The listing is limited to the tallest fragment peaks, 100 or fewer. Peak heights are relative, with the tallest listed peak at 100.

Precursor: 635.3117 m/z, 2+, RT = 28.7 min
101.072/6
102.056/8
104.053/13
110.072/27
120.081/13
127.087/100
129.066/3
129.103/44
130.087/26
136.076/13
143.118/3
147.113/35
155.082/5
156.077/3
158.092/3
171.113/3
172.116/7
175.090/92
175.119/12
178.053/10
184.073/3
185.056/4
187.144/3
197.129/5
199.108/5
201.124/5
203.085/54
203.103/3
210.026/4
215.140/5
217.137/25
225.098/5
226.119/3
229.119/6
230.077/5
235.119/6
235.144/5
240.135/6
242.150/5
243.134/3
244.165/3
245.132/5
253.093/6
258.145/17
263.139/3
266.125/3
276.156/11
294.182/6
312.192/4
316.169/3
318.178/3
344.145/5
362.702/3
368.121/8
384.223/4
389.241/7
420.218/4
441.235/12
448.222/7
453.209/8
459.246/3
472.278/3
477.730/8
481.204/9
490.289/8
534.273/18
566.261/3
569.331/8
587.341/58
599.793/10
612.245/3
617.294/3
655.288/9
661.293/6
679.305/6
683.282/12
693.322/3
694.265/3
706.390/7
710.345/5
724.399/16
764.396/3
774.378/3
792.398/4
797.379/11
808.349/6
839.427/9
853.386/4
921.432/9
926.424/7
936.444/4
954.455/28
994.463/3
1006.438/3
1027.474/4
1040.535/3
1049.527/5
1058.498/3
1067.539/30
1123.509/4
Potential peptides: {"AMLDDHPTLEK": "99%"}
PTMs: none | Formula: C54H88N14O19S | Mass error: +1.4 ppm | Bond coverage: 10 of 10 | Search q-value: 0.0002 | Neutral mass: 1268.609 Da
Peaks accounted for: a2 = 175.090, y5 = 587.341, b2 = 203.085, y1-H2O = 129.103, y1 = 147.113, y9 = 1067.539, y8 = 954.455, imm. H = 110.072, y1-NH3 = 130.087, int(ML-CO) = 217.137, y9 2+ = 534.273, y2-H2O = 258.145, y6 = 724.399, imm. M = 104.053, int(PTLE) = 441.235, b6 = 683.282, y2 = 276.156, y10 2+ = 599.793, a6 = 655.288, int(LDDH) = 481.204, y7 = 839.427, int(DDH) = 368.121, y5-H2O = 569.331, imm. E = 102.056, y8 2+ = 477.730, y4 = 490.289, y6-H2O = 706.390, y3 = 389.241, int(PTL-H2O) = 294.182, int(HP) = 235.119, int(LD) = 229.119, int(DH) = 253.093, int(LD-CO) = 201.124, int(LDD) = 344.145, int(TL) = 215.140, int(TL-H2O) = 197.129, int(PT) = 199.108, int(ML) = 245.132, y9-H2O = 1049.527, int(DH-CO) = 225.098, y7 2+ = 420.218, y8-H2O = 936.444, b10 = 1123.509, int(PTL) = 312.192, y6 2+ = 362.702, b3 = 316.169, b9 = 994.463, y4-H2O = 472.278, int(TL-CO) = 187.144, int(LE) = 243.134, int(PT-CO) = 171.113

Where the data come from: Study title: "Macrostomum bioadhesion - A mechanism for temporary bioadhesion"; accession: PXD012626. The sample is from Macrostomum lignano. Experimental condition: strain: DV1; material: tail tissue; extract: deglycosylated. Cleaved with trypsin. Fragmentation: HCD; instrument: Q Exactive.